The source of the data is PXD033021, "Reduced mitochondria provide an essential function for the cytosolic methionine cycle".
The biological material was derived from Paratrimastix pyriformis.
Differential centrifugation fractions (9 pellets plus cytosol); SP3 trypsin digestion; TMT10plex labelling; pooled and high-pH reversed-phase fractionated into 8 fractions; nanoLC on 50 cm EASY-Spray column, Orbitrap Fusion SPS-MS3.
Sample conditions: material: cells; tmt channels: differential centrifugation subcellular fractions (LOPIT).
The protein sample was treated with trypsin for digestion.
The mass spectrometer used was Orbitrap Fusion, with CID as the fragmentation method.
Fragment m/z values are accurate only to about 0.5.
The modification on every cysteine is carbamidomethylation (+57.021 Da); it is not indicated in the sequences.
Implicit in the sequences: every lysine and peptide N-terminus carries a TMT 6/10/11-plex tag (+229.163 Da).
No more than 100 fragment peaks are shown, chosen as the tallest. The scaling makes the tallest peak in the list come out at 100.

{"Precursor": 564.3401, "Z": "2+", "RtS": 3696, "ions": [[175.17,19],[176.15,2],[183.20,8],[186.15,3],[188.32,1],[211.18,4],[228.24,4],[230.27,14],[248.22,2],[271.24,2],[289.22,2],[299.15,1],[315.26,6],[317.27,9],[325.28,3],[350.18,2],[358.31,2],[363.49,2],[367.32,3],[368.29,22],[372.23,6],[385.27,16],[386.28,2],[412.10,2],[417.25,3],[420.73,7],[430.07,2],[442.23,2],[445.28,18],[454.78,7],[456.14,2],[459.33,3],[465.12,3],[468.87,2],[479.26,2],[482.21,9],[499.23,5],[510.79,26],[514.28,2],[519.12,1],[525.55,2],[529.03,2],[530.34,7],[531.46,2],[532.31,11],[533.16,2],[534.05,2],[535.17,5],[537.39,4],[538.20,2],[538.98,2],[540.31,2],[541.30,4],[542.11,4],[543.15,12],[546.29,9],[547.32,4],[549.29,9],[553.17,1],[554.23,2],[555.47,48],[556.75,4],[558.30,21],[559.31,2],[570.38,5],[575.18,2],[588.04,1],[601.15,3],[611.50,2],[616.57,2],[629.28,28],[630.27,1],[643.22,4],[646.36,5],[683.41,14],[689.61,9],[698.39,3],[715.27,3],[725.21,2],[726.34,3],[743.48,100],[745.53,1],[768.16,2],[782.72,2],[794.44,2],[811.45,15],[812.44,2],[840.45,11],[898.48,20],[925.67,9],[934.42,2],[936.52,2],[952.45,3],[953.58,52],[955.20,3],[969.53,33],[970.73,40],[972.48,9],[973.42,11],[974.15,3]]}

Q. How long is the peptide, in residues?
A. Its length is 8 residues.

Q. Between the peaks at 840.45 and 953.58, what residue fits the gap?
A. The observed gap, 113.13, agrees with the residue mass of leucine or isoleucine (L/I), 113.08.

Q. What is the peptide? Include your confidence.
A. SQLANPIR, 99%

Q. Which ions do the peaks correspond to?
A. 175.17 y1, 317.27 b1, 367.32 y3-H2O, 368.29 y3-NH3, 385.27 y3, 386.28 y3 isotope, 417.25 a2, 445.28 b2, 482.21 y4-NH3, 499.23 y4, 530.34 a3, 541.30 b3-NH3, 555.47 precursor-H2O++, 558.30 b3, 559.31 b3 isotope, 570.38 y5, 629.28 b4, 630.27 b4 isotope, 683.41 y6, 726.34 b5-NH3, 743.48 b5, 794.44 y7-NH3, 811.45 y7, 812.44 y7 isotope, 840.45 b6, 953.58 b7